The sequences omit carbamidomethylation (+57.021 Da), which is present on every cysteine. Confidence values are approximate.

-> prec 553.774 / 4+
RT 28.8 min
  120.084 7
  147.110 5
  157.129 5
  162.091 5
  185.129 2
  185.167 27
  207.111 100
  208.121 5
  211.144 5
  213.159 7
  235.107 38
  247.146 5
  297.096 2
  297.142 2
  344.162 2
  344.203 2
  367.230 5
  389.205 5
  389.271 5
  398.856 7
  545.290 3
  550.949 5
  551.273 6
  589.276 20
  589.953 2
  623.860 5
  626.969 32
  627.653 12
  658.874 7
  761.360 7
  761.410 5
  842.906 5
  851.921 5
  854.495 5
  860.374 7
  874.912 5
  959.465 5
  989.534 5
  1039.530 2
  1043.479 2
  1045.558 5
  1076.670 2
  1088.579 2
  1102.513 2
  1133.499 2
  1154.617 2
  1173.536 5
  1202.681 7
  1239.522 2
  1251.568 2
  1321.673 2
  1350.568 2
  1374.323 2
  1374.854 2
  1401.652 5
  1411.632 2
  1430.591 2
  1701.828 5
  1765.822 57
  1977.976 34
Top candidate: SFVIDECDKVLEAIDM(ox)RR
Estimated confidence: toss-up, 50%
Not ruled out: SFVIDECDKVLESIDMRR - long shot, 35%
Measured neutral mass: 2211.067 Da
Labelled peaks (first sequence):
  120.084 7 Imm-F
  147.110 5 n/a
  157.129 5 n/a
  162.091 5 n/a
  185.129 2 internal AI
  185.167 27 n/a
  207.111 100 a(2)
  208.121 5 n/a
  211.144 5 n/a
  213.159 7 internal VI
  235.107 38 b(2)
  247.146 5 internal FV
  297.096 2 n/a
  297.142 2 y(4)^2+
  344.162 2 n/a
  344.203 2 n/a
  367.230 5 n/a
  389.205 5 y(6)^2+
  389.271 5 n/a
  398.856 7 n/a
  545.290 3 n/a
  550.949 5 n/a
  551.273 6 n/a
  589.276 20 y(14)^3+
  589.953 2 n/a
  623.860 5 y(10)^2+
  626.969 32 y(15)^3+
  627.653 12 n/a
  658.874 7 n/a
  761.360 7 n/a
  761.410 5 n/a
  842.906 5 n/a
  851.921 5 n/a
  854.495 5 n/a
  860.374 7 n/a
  874.912 5 y(14)-17^2+
  959.465 5 n/a
  989.534 5 n/a
  1039.530 2 n/a
  1043.479 2 n/a
  1045.558 5 n/a
  1076.670 2 n/a
  1088.579 2 n/a
  1102.513 2 n/a
  1133.499 2 n/a
  1154.617 2 n/a
  1173.536 5 n/a
  1202.681 7 n/a
  1239.522 2 n/a
  1251.568 2 n/a
  1321.673 2 n/a
  1350.568 2 n/a
  1374.323 2 n/a
  1374.854 2 n/a
  1401.652 5 n/a
  1411.632 2 n/a
  1430.591 2 n/a
  1701.828 5 y(14)-64
  1765.822 57 y(14)
  1977.976 34 y(16)

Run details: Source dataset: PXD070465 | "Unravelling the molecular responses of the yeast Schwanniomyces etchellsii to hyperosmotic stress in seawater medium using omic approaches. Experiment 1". Experimental condition: organism: Schwanniomyces etchellsii; strain: CECT 11406; material: yeast cells. The protease used was trypsin. Spectra from TripleTOF 6600+.